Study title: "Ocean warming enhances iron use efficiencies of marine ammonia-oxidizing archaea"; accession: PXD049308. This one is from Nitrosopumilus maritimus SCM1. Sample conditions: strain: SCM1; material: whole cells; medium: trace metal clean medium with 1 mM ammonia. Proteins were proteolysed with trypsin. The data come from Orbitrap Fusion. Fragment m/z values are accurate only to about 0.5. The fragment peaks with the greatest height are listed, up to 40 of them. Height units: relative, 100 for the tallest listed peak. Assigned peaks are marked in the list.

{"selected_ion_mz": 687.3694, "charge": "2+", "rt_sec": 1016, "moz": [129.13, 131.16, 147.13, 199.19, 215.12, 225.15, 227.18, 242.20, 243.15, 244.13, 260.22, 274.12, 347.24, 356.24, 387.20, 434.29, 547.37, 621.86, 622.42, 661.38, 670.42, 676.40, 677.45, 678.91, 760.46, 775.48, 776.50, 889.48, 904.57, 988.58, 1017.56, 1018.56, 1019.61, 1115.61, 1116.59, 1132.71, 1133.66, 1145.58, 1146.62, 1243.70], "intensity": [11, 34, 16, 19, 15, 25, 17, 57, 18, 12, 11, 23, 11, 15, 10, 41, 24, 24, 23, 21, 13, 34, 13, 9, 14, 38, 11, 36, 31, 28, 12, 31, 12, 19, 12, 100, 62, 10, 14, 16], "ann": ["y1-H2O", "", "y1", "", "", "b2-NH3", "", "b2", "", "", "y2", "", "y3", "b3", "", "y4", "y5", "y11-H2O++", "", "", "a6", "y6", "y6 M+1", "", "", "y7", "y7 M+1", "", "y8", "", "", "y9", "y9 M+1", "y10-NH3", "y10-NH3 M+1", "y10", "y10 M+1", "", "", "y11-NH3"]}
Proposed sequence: LQNNEVEISSIK
Reliability: almost certain, 99%
Molecular formula: C58H100N16O22 | Protein: histidine kinase (Nmar_1046, A9A3L0) | Observed mass: 1372.724 Da